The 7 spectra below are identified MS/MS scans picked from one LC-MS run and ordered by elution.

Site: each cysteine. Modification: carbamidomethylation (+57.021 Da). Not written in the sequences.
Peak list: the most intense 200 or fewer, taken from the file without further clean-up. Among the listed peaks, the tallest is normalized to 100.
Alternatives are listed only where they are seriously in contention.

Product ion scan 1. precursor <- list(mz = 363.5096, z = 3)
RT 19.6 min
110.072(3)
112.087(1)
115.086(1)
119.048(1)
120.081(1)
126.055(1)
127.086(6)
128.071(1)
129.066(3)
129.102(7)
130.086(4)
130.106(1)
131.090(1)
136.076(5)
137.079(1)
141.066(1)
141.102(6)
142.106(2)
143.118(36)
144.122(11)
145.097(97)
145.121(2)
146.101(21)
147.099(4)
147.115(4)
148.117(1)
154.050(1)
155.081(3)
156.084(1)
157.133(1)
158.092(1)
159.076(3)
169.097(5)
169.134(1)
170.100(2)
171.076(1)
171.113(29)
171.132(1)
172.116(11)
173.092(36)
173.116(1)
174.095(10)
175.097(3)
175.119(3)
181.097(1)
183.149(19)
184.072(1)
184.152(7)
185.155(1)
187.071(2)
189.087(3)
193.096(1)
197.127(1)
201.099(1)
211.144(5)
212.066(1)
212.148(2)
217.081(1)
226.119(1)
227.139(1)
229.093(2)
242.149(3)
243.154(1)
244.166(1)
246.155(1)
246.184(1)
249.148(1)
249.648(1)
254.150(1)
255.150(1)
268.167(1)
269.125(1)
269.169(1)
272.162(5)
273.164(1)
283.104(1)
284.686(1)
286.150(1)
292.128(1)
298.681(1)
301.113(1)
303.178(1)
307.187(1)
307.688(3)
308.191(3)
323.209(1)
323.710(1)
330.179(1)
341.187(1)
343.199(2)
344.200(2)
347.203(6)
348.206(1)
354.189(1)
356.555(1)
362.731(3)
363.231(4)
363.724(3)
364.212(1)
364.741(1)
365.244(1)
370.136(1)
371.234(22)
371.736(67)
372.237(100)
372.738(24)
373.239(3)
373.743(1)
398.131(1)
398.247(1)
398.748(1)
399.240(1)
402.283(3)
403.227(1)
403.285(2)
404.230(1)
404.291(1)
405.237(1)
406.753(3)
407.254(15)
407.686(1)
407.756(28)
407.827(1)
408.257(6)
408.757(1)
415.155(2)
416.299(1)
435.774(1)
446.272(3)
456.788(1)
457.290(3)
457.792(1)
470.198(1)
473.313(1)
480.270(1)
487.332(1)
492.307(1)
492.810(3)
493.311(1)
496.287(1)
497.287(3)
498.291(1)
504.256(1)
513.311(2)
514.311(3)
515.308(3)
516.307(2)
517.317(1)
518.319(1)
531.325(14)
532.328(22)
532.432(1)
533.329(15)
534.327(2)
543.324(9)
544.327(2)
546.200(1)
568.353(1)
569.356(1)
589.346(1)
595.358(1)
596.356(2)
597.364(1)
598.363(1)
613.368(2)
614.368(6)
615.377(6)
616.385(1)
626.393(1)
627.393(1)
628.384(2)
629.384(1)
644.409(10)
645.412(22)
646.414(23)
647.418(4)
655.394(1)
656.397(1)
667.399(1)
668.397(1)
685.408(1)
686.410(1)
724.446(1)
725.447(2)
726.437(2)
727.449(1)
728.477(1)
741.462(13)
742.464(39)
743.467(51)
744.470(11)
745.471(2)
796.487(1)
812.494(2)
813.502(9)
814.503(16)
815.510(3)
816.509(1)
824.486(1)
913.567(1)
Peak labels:
y1+	175.12
y2+	246.16
y3+	347.20
y4+	446.27
y5+	543.32
y5++	272.16
b2+	187.07
b3+	301.11
b4+	415.16
b5+	546.20
y1-NH3+	158.09
y3-NH3+	330.18
b3-H2O+	283.10
b4-NH3+	398.13
a2+	159.08
imm(R-NH3)	112.09
y3+ iso1	348.21
y5+ iso1	544.33
Best candidate: DANNMPVTAR
Probability correct: 90%
Other candidates: none close
Chemical formula: C43H73N15O16S
Precursor mass error: -1.0 ppm

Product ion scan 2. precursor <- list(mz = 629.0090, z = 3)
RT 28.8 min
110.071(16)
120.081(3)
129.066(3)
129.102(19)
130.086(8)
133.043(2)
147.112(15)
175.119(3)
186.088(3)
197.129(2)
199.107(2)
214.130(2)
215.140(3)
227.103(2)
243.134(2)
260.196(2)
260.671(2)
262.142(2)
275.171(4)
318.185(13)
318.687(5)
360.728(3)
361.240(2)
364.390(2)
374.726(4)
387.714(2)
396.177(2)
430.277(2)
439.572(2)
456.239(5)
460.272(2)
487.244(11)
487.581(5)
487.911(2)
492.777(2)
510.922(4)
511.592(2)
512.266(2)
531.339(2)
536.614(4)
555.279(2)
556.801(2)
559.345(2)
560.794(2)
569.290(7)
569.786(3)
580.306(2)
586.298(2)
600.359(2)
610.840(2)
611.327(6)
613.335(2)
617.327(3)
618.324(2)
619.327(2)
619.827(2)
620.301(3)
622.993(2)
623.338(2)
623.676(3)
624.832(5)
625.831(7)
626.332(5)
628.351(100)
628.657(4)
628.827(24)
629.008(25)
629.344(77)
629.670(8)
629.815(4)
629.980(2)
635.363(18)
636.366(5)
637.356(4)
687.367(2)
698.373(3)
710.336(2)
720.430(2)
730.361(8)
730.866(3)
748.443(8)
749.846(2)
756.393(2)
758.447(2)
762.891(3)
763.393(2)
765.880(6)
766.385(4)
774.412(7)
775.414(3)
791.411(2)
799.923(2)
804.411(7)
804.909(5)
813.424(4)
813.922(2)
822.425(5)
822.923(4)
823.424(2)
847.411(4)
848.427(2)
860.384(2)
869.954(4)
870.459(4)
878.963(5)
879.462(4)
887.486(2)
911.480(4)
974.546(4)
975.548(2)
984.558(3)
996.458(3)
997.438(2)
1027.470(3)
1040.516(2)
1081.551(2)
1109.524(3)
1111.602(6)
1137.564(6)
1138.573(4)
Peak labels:
y1+	147.11
y2+	260.20
y3+	361.24
y5+	637.36
y6+	774.41
y6++	387.71
y7+	911.48
y7++	456.24
y8+	1040.52
y9+	1137.56
y9++	569.29
y10++	625.83
b4++	260.67
b5+	635.36
b5++	318.19
b6+	748.44
b6++	374.73
b8+	974.55
b9+	1111.60
b10++	624.83
b11++	698.37
b12++	762.89
b13++	813.42
b14++	869.95
y1-H2O+	129.10
y1-NH3+	130.09
y6-H2O+	756.39
y10-NH3++	617.33
b13-H2O++	804.41
p-H2O+++	622.99
p-NH3+++	623.34
p+++	629.01
TL-H2O internal	197.13
PE-CO internal	199.11
TL internal	215.14
PE internal	227.10
imm(H)	110.07
imm(F)	120.08
b5++ iso1	318.69
y9++ iso1	569.79
p-NH3+++ iso1	623.68
y10++ iso1	626.33
b5+ iso1	636.37
b12++ iso1	763.39
y6+ iso1	775.41
b13-H2O++ iso1	804.91
b13++ iso1	813.92
b14++ iso1	870.46
b8+ iso1	975.55
y9+ iso1	1138.57
Best candidate: RLIHDLPEHHFETLK
Probability correct: 99%
Other candidates: none close
Chemical formula: C86H133N25O23
Precursor mass error: +2.4 ppm

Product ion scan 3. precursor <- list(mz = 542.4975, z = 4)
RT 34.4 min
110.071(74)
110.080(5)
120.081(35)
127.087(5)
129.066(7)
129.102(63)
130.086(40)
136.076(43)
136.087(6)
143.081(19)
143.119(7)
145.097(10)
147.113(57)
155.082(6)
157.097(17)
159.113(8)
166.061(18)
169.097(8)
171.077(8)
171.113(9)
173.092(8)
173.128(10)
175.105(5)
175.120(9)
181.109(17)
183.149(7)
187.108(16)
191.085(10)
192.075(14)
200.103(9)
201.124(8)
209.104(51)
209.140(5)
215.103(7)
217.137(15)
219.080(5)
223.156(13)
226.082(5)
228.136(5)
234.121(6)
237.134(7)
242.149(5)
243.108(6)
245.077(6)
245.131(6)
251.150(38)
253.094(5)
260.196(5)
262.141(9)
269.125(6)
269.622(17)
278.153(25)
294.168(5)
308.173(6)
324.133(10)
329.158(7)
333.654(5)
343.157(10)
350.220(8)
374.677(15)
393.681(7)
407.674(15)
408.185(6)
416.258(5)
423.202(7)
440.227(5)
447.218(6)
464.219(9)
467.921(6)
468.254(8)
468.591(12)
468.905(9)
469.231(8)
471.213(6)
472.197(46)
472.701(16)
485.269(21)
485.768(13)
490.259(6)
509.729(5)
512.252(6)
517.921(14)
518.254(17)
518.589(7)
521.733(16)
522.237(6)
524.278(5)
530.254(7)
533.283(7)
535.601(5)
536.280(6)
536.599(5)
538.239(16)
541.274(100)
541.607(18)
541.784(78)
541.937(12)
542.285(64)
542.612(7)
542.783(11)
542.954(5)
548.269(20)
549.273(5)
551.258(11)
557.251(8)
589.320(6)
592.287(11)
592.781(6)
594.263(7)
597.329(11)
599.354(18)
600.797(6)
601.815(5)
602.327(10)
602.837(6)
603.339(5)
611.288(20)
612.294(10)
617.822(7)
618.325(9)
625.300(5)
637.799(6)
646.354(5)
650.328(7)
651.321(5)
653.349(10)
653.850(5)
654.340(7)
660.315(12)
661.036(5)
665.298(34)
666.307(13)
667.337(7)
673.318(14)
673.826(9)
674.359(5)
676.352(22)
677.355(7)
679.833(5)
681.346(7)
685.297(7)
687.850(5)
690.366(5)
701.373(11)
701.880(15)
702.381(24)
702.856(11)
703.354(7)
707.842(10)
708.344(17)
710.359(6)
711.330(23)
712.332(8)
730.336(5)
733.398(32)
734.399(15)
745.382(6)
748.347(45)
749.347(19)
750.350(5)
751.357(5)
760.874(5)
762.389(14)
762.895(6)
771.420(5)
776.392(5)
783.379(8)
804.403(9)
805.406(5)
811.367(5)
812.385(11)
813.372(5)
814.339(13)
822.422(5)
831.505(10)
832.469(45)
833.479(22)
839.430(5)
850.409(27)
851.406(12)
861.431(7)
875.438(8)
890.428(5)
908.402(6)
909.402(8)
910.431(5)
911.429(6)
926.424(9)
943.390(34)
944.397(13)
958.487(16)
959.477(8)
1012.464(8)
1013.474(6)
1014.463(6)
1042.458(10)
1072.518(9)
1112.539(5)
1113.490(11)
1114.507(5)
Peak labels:
y1+	147.11
y2+	262.14
y4+	447.22
y5+	548.27
y6+	711.33
y7+	812.39
y8+	926.42
b2+	294.17
b3+	423.20
b4+	538.24
b4++	269.62
b5+	685.30
b5++	343.16
b6+	814.34
b6++	407.67
b7+	943.39
b7++	472.20
b8+	1042.46
b8++	521.73
b9+	1113.49
b9++	557.25
y1-H2O+	129.10
y1-NH3+	130.09
y5-H2O+	530.25
y8-H2O+	908.40
y8-NH3+	909.40
a8+	1014.46
imm(H)	110.07
imm(F)	120.08
imm(Y)	136.08
b7++ iso1	472.70
b8++ iso1	522.24
y5+ iso1	549.27
y6+ iso1	712.33
b7+ iso1	944.40
Best candidate: RHEDFEEVAQNTYTNADK
Probability correct: 99%
Other candidates: none close
Chemical formula: C91H135N27O35
Precursor mass error: -0.2 ppm

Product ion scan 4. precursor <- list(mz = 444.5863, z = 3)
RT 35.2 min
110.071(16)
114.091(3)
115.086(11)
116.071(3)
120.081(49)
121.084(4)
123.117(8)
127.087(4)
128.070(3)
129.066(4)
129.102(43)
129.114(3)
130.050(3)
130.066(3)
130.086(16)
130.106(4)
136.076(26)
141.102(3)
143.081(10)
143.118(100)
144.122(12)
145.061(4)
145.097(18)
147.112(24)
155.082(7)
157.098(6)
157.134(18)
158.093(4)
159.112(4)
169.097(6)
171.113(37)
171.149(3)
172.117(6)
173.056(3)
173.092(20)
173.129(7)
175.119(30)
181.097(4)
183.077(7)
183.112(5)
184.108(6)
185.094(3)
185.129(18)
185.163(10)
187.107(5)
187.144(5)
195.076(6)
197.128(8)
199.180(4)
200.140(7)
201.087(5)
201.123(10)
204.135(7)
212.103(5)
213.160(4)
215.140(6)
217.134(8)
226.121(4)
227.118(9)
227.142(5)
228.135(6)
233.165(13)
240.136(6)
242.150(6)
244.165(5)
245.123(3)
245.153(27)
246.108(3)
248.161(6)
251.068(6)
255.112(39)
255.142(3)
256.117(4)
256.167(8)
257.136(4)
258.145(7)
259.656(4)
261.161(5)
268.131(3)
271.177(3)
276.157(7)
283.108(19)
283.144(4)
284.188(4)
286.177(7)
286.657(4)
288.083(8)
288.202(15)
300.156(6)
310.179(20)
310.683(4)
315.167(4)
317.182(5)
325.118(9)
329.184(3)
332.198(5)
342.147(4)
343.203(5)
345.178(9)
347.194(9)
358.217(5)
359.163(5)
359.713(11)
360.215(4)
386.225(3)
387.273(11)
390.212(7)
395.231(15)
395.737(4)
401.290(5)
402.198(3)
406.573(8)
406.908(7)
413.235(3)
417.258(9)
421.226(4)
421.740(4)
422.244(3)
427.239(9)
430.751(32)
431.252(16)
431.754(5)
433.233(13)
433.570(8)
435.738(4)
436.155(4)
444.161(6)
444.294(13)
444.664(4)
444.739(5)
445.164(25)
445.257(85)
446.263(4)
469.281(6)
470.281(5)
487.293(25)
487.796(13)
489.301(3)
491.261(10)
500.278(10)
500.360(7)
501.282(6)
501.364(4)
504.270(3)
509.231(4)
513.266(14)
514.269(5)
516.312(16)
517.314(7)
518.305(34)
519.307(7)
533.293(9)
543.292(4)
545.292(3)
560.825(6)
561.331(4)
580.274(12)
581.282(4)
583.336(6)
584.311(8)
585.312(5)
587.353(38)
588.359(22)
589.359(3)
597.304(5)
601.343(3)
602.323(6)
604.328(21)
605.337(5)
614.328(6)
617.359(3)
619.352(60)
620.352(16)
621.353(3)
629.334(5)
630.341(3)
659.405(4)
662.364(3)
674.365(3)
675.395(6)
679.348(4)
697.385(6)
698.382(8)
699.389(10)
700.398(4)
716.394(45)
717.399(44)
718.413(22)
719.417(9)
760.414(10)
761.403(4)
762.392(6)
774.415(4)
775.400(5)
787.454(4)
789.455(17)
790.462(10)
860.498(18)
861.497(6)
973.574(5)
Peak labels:
y1+	147.11
y3+	417.26
y4+	518.31
y4++	259.66
y5+	619.35
y5++	310.18
y6+	718.41
y6++	359.71
y7+	789.46
y7++	395.23
y8+	860.50
y8++	430.75
y9+	973.57
y9++	487.29
y10++	560.83
y11+++	406.57
b2+	212.10
b5+	543.29
b6+	614.33
y1-H2O+	129.10
y1-NH3+	130.09
y5-H2O+	601.34
y5-NH3+	602.32
y7-H2O++	386.23
y8-H2O++	421.74
b2-NH3+	195.08
b3-NH3+	342.15
b6-NH3+	597.30
b11-H2O++	584.31
a2+	184.11
AAV internal	242.15
LAA internal	256.17
FLA internal	332.20
imm(F)	120.08
imm(R)	129.11
imm(F) iso1	121.08
y5++ iso1	310.68
y6++ iso1	360.22
y11+++ iso1	406.91
y8-H2O++ iso1	422.24
y8++ iso1	431.25
y8++ iso2	431.75
y9++ iso1	487.80
y4+ iso1	519.31
y10++ iso1	561.33
y5+ iso1	620.35
y5+ iso2	621.35
y6+ iso1	719.42
y7+ iso1	790.46
y8+ iso1	861.50
Best candidate: NPFLAAVTTNRK
Probability correct: 99%
Other candidates: none close
Chemical formula: C59H98N18O17
Precursor mass error: +1.0 ppm

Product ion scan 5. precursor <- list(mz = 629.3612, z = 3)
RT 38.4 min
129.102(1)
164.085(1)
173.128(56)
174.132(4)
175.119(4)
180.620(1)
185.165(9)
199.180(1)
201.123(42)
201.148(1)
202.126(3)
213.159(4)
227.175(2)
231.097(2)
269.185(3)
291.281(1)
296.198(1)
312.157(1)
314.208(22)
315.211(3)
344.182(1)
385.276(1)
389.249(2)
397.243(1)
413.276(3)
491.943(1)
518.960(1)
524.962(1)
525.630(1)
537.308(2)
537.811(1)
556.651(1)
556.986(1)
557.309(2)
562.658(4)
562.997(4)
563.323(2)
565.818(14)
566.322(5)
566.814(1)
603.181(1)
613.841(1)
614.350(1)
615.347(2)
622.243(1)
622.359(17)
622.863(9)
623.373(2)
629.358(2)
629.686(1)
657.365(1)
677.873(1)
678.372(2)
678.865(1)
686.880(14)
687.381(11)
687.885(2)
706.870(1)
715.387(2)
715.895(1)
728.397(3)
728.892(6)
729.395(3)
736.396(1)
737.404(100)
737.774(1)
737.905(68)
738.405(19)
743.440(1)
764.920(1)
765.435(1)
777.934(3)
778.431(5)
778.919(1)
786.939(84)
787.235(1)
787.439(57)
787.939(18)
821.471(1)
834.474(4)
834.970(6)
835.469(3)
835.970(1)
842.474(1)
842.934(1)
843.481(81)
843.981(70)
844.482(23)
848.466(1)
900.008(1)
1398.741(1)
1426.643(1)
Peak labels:
y1+	175.12
y3+	389.25
y5+	615.35
y6+	743.44
y9++	537.31
y10++	565.82
y11++	622.36
y12++	686.88
y13++	737.40
y14++	786.94
y14+++	524.96
y15++	843.48
y15+++	562.66
b2+	201.12
b3+	314.21
b4+	413.28
y10-NH3++	557.31
y11-NH3++	613.84
y12-H2O++	677.87
y12-NH3++	678.37
y13-H2O++	728.40
y13-NH3++	728.89
y14-H2O++	777.93
y14-NH3++	778.43
y15-H2O++	834.47
y15-NH3++	834.97
b3-H2O+	296.20
a2+	173.13
p+++	629.36
LV-CO internal	185.17
LL-CO internal	199.18
LV internal	213.16
LL internal	227.18
TE internal	231.10
TEL internal	344.18
a2+ iso1	174.13
b2+ iso1	202.13
b3+ iso1	315.21
y9++ iso1	537.81
y15+++ iso1	563.00
y10++ iso1	566.32
y11++ iso1	622.86
p+++ iso1	629.69
y12++ iso1	687.38
y12++ iso2	687.89
y13-NH3++ iso1	729.40
y13++ iso1	737.91
y13++ iso2	738.41
y14++ iso1	787.44
y14++ iso2	787.94
y15-NH3++ iso1	835.47
y15-NH3++ iso2	835.97
y15++ iso1	843.98
y15++ iso2	844.48
Best candidate: SLLVTELGSSRKPETLR
Probability correct: 99%
Other candidates: none close
Chemical formula: C81H144N24O27
Precursor mass error: -0.8 ppm

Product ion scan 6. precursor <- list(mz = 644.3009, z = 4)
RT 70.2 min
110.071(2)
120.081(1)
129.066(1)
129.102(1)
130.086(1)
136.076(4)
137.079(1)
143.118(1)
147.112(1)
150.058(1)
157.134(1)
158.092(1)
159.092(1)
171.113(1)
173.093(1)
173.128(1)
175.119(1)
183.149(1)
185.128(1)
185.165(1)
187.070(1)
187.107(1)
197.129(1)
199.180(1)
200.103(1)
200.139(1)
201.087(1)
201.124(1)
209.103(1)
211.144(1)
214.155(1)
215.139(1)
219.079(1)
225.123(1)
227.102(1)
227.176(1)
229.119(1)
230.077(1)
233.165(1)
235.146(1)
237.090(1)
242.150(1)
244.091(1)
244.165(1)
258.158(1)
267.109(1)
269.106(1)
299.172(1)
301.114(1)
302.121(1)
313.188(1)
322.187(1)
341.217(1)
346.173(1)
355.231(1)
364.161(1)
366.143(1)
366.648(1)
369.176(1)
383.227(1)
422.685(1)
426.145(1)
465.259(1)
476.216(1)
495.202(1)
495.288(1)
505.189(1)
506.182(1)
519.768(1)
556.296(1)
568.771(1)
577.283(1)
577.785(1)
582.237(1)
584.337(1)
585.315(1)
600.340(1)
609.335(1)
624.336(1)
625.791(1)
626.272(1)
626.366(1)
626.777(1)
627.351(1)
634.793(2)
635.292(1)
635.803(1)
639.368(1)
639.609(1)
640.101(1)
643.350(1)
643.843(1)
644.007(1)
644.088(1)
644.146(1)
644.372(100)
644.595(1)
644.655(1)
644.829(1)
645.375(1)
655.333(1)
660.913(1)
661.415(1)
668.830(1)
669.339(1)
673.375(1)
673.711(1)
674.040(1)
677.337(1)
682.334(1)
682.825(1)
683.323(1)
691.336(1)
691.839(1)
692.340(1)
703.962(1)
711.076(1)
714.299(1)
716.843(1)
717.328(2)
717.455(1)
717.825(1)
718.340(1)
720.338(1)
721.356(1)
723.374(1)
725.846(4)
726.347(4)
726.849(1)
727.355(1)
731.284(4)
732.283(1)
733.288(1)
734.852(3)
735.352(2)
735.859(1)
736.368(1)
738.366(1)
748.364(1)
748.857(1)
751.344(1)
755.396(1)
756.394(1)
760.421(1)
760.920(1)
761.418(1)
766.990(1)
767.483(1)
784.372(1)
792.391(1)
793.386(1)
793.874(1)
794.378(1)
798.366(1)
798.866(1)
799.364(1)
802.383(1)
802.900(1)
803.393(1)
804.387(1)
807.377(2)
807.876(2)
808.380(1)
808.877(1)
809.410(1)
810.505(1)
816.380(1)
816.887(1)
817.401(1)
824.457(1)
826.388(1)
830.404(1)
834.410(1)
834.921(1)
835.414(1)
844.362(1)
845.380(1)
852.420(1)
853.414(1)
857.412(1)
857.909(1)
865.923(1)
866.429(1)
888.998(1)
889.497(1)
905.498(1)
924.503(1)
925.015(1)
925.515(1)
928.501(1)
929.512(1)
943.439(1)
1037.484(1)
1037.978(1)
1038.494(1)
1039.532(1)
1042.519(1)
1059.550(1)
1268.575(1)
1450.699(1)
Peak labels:
y1+	150.06
y2+	237.09
y4+	505.19
y6+	731.28
y6++	366.14
y7+	844.36
y7++	422.69
y8+	943.44
b3+	299.17
b6+	755.40
b8++	519.77
b9++	577.28
b10+	1268.58
b10++	634.79
b11++	691.34
b12++	734.85
b13++	816.38
b14++	865.92
y2-H2O+	219.08
y4-H2O++	244.09
b6-NH3+	738.37
b9-NH3++	568.77
b10-H2O++	625.79
b11-H2O++	682.33
b11-NH3++	682.83
b12-H2O+	1450.70
b12-H2O++	725.85
b12-NH3++	726.35
b13-H2O++	807.38
b14-NH3++	857.41
a2+	158.09
GL-CO internal	143.12
GL internal	171.11
IS-CO internal	173.13
LP-CO internal	183.15
IS internal	201.12
LP internal	211.14
PE internal	227.10
DI internal	229.12
EH internal	267.11
HM internal	269.11
PEH internal	364.16
PEHM internal	495.20
PEHMS internal	582.24
imm(H)	110.07
imm(Y)	136.08
imm(W)	159.09
imm(Y) iso1	137.08
y6++ iso1	366.65
b9++ iso1	577.79
b10++ iso1	635.29
b11-NH3++ iso1	683.32
b11++ iso1	691.84
b11++ iso2	692.34
b12-NH3++ iso1	726.85
b12-NH3++ iso2	727.36
y6+ iso1	732.28
y6+ iso2	733.29
b12++ iso1	735.35
b12++ iso2	735.86
b6+ iso1	756.39
b13-H2O++ iso1	807.88
b13-H2O++ iso2	808.38
b13-H2O++ iso3	808.88
b13++ iso1	816.89
b14-NH3++ iso1	857.91
b14++ iso1	866.43
Best candidate: QGLYRHPWDDISYVLPEHMSM
Probability correct: 99%
Other candidates: none close
Chemical formula: C116H168N30O33S2
Precursor mass error: -3.4 ppm

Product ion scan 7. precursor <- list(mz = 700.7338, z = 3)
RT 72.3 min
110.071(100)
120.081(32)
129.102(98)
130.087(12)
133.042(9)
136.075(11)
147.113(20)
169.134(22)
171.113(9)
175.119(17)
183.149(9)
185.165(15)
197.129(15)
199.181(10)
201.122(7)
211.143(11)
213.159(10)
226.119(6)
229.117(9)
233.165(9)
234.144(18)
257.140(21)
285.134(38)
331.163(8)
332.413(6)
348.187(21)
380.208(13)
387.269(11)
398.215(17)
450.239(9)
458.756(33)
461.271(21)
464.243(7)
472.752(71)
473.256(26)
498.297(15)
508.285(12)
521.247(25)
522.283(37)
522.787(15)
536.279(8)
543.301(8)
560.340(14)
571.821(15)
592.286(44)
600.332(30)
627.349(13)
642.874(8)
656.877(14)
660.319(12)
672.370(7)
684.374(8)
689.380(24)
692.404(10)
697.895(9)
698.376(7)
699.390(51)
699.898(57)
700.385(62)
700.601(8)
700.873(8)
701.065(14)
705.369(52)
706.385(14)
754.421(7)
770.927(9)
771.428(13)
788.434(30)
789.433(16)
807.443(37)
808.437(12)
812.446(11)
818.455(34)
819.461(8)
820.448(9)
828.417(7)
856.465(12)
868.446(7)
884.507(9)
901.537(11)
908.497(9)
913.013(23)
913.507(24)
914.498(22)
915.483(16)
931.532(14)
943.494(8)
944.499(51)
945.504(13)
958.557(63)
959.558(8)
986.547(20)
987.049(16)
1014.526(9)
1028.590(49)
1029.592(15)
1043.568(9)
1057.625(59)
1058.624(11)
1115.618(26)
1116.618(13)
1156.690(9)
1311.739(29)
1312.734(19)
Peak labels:
y1+	147.11
y2+	234.14
y3+	348.19
y4+	461.27
y5+	560.34
y6+	689.38
y8+	901.54
y9+	958.56
y10+	1057.63
y11+	1156.69
y16++	884.51
y17++	913.01
y18++	986.55
b7+	807.44
b8+	944.50
b8++	472.75
b9+	1043.57
b9++	522.28
b10++	571.82
b11++	600.33
b12++	656.88
b14++	770.93
y1-H2O+	129.10
y1-NH3+	130.09
y3-NH3+	331.16
y7-NH3+	771.43
b8-NH3++	464.24
b13-NH3++	697.90
GL internal	171.11
LV-CO internal	185.17
VE-CO internal	201.12
LV internal	213.16
VE internal	229.12
imm(H)	110.07
imm(F)	120.08
b8++ iso1	473.26
b9++ iso1	522.79
y17++ iso1	913.51
b8+ iso1	945.50
y9+ iso1	959.56
y18++ iso1	987.05
y10+ iso1	1058.62
Best candidate: KFGLVFDHVVGIVEVINSK
Probability correct: 99%
Other candidates: none close
Chemical formula: C99H158N24O26
Precursor mass error: +0.8 ppm

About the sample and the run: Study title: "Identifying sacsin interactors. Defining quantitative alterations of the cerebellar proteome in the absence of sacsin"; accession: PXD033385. Species in the dataset: Homo sapiens and Mus musculus. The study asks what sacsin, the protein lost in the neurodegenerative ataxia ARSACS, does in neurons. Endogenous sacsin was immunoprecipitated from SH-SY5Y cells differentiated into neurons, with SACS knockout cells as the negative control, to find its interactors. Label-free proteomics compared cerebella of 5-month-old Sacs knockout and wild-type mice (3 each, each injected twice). Sample conditions: strain: C57BL/6; material: cerebellum; genotype: Sacs knockout; extract: whole tissue lysate (8 M urea); method: Orbitrap Exploris 480. Enzyme: trypsin. For these spectra the fragmentation method was HCD.